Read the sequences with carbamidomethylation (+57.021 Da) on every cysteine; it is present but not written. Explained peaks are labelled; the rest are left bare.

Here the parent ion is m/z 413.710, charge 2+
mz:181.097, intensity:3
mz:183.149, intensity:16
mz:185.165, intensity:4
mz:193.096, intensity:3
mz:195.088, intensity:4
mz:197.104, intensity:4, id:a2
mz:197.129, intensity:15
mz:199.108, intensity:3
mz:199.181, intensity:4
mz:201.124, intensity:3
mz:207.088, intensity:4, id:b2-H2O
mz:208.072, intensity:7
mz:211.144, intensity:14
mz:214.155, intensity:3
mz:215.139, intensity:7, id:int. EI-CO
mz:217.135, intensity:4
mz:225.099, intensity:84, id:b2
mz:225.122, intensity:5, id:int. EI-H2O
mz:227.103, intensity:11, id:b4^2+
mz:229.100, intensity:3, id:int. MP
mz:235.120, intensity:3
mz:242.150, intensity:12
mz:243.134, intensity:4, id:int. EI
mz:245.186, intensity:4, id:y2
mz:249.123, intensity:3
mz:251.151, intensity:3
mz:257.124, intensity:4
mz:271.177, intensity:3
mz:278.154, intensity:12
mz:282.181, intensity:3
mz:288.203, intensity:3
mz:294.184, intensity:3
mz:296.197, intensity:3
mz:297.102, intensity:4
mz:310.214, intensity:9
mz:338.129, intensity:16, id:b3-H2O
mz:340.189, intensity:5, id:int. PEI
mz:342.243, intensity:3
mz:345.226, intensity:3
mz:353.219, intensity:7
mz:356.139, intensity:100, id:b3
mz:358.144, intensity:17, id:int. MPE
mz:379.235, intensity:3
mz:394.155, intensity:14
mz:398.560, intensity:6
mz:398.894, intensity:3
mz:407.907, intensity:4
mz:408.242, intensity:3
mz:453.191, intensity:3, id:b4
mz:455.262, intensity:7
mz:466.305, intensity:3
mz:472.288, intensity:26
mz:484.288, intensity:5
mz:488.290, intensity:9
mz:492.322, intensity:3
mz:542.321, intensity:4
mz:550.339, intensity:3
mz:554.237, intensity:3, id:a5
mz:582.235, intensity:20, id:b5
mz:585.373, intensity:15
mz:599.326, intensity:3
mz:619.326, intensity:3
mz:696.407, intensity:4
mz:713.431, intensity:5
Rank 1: SHMPEIL
Reliability: tentative, 60%
Other contenders: something else (tentative, 40%)
Neutral mass: 825.405 Da

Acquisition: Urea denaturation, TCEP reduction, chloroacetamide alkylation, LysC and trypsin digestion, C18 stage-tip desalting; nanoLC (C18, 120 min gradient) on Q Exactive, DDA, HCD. Experimental condition: organism: Escherichia coli prey with Bdellovibrio bacteriovorus predator; strain: B. bacteriovorus HD100 Δbd0875 on E. coli S17-1; material: empty bdelloplasts enriched by Percoll gradient; genotype: predator deletion of bd0875 (MIDAS adhesin). The proteins underwent trypsin digestion. The mass spectrometer used was Q Exactive, with HCD as the fragmentation method.